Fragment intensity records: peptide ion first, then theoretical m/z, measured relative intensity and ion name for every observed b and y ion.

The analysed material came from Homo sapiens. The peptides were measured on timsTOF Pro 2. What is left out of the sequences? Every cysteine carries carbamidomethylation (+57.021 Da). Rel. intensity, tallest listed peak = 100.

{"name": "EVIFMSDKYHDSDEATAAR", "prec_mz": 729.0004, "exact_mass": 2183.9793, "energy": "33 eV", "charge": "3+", "mass_to_charge": [418.2408, 489.2708, 489.2780, 536.7363, 618.2680, 618.3206, 625.7974, 682.3155, 683.3108, 733.3475, 739.8290, 783.3450, 784.3403, 820.3795, 848.8616, 848.8652, 922.3994, 935.4065, 978.9415, 1072.4653, 1235.5287, 1478.6506], "intensity": [21, 8, 22, 34, 50, 42, 32, 26, 18, 53, 29, 83, 22, 91, 44, 100, 59, 72, 9, 25, 26, 40], "assignment": ["y4", "b4", "y5", "y10²⁺", "y11²⁺", "y6", "b10²⁺", "y12²⁺", "b11²⁺", "y7", "y13²⁺", "y14²⁺", "b13²⁺", "y8", "b14²⁺", "y15²⁺", "y16²⁺", "y9", "y17²⁺", "y10", "y11", "y13"]}

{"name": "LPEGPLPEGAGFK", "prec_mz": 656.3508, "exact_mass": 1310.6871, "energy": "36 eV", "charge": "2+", "mass_to_charge": [294.1812, 340.1867, 351.2027, 397.2082, 422.2398, 479.2613, 494.2609, 607.3450, 608.3038, 705.3566, 818.4407, 833.4404, 915.4935, 972.5149, 1018.5204, 1101.5575, 1198.6102], "intensity": [100, 52, 71, 45, 29, 53, 43, 38, 12, 52, 38, 45, 53, 44, 67, 60, 13], "assignment": ["y2", "b3", "y3", "b4", "y4", "y5", "b5", "b6", "y6", "y7", "y8", "b8", "y9", "y10", "b11", "y11", "y12"]}

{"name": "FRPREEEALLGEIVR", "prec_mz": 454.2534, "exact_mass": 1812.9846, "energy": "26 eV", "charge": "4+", "mass_to_charge": [274.1874, 387.2714, 400.2554, 408.2116, 472.7329, 508.2514, 516.3140, 557.3307, 564.7935, 564.8166, 573.3355, 621.3355, 649.8462, 686.4196, 714.3675, 944.4584, 1015.4955], "intensity": [38, 70, 9, 29, 82, 99, 29, 38, 100, 66, 84, 15, 40, 20, 41, 31, 18], "assignment": ["y2", "y3", "y7²⁺", "b6²⁺", "b7²⁺", "b8²⁺", "y4", "b4", "b9²⁺", "y10²⁺", "y5", "b10²⁺", "b11²⁺", "y6", "b12²⁺", "b7", "b8"]}

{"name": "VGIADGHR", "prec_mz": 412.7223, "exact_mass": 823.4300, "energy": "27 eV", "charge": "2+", "mass_to_charge": [270.1812, 312.1779, 341.2183, 369.1993, 484.2263, 555.2634, 650.3256, 668.3475, 725.3689], "intensity": [1, 7, 3, 64, 26, 100, 7, 15, 55], "assignment": ["b3", "y2", "b4", "y3", "y4", "y5", "b7", "y6", "y7"]}

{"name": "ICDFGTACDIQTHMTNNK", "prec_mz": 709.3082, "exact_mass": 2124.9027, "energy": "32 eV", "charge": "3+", "mass_to_charge": [375.1987, 389.1489, 423.2003, 476.2463, 487.2296, 607.2868, 716.8190, 744.3458, 765.3236, 767.3428, 795.8536, 845.3934, 869.3878, 926.9012, 973.4520, 1006.9166, 1086.5360, 1153.4652, 1201.5630, 1361.5936], "intensity": [12, 27, 100, 21, 10, 50, 84, 60, 24, 51, 39, 66, 22, 39, 53, 20, 24, 10, 11, 10], "assignment": ["y3", "b3", "y7²⁺", "y4", "y8²⁺", "y5", "y12²⁺", "y6", "b7", "y13²⁺", "y14²⁺", "y7", "y15²⁺", "y16²⁺", "y8", "y17²⁺", "y9", "b10", "y10", "y11"]}

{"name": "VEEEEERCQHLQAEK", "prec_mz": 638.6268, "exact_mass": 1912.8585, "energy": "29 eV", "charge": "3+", "mass_to_charge": [276.1554, 347.1925, 363.2007, 475.2511, 507.2453, 585.2958, 588.3351, 595.2432, 649.8171, 663.7726, 714.3384, 725.3940, 778.8597, 819.8625, 843.3810, 907.9023, 1189.4790, 1326.5380], "intensity": [13, 12, 45, 30, 50, 64, 45, 10, 42, 68, 64, 24, 11, 49, 100, 56, 28, 14], "assignment": ["y2", "y3", "y6²⁺", "y4", "y8²⁺", "y9²⁺", "y5", "b9²⁺", "y10²⁺", "b10²⁺", "y11²⁺", "y6", "y12²⁺", "b13²⁺", "y13²⁺", "y14²⁺", "b9", "b10"]}

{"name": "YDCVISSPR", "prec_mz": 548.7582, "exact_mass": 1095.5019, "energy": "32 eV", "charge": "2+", "mass_to_charge": [272.1717, 279.0975, 359.2037, 439.1282, 446.2358, 538.1966, 559.3198, 658.3882, 818.4189, 933.4459], "intensity": [19, 18, 17, 30, 63, 4, 100, 62, 34, 19], "assignment": ["y2", "b2", "y3", "b3", "y4", "b4", "y5", "y6", "y7", "y8"]}

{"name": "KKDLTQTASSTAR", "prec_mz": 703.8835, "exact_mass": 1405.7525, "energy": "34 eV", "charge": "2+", "mass_to_charge": [257.1972, 372.2242, 434.2358, 485.3082, 521.2678, 592.3049, 693.3526, 714.4145, 821.4112, 886.4993, 922.4589, 973.5313, 1035.5430, 1150.5698, 1232.6481, 1278.6648], "intensity": [11, 100, 100, 48, 36, 24, 48, 58, 12, 26, 12, 11, 13, 72, 58, 33], "assignment": ["b2", "b3", "y4", "b4", "y5", "y6", "y7", "b6", "y8", "b8", "y9", "b9", "y10", "y11", "b12", "y12"]}

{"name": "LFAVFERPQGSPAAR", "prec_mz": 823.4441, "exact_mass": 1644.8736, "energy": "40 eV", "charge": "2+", "mass_to_charge": [261.1598, 332.1969, 414.2459, 431.2653, 501.2780, 558.2994, 707.3763, 783.4108, 863.4774, 939.5119, 1088.5887, 1232.6422, 1400.7321, 1471.7693], "intensity": [66, 69, 34, 100, 62, 45, 84, 62, 42, 43, 26, 35, 56, 57], "assignment": ["b2", "b3", "y4", "b4", "y5", "y6", "b6", "y8", "b7", "y9", "b9", "b11", "b13", "b14"]}